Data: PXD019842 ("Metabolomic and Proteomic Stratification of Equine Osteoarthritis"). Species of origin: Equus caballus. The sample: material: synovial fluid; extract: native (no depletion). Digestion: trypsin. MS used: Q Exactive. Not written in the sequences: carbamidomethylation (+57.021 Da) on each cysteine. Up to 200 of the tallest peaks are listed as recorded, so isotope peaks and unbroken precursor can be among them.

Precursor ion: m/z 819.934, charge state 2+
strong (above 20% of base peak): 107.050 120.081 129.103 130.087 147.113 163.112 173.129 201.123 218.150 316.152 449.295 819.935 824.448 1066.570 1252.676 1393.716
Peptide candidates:
* LSDASVLEAALESLAK plus a sodium ion in place of a proton (+21.982 Da), site not determined, 0.40
Matched peaks: 147.113 y1, 218.150 y2, 824.448 y8, 1066.570 y10, 1252.676 y12, 201.123 b2, 316.152 b3, 129.103 y1-H2O, 130.087 y1-NH3, 173.129 a2, 819.935 prec^2